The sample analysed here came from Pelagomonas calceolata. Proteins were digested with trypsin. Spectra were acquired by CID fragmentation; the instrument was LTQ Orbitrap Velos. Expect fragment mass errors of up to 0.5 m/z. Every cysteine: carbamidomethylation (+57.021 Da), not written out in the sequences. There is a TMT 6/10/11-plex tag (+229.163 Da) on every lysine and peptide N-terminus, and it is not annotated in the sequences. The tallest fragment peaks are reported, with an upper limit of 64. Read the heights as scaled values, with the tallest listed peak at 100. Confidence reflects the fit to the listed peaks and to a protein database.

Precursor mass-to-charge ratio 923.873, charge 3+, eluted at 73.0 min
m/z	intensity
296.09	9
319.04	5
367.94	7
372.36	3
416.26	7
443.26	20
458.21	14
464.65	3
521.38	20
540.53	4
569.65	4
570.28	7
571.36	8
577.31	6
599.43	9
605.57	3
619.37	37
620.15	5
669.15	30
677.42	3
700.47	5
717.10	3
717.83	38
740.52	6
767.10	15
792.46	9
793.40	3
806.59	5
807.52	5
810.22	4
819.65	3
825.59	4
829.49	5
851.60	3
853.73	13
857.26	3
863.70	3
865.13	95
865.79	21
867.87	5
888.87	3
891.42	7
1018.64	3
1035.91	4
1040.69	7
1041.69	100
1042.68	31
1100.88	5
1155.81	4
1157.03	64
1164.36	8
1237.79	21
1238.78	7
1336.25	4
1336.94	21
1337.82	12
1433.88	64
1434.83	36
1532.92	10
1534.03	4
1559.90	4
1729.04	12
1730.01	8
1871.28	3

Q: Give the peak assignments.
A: 372.36 (b2), 443.26 (b3), 458.21 (y4), 521.38 (y9^2+ or b9^2+), 540.53 (b4), 571.36 (y5), 669.15 (y12^2+ or b12^2+), 700.47 (y6), 717.83 (b13^2+ or y13^2+), 767.10 (y14^2+ or b14^2+), 806.59 (b15-H2O^2+), 829.49 (y7), 865.13 (y16^2+ or b16^2+), 1018.64 (y19^2+), 1035.91 (b19^2+), 1041.69 (y9 or b9), 1157.03 (b21^2+), 1164.36 (y22^2+), 1237.79 (y11 or b11), 1336.94 (b12 or y12), 1433.88 (y13 or b13), 1532.92 (y14 or b14), 1729.04 (y16 or b16)

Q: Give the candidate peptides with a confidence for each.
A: {"AAAPPPPPIPVVPVPVIVEEIPEGR": "99%"}

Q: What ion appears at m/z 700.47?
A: mz=700.47; ion=y6; description=the last 6 residues (EIPEGR), charge 1+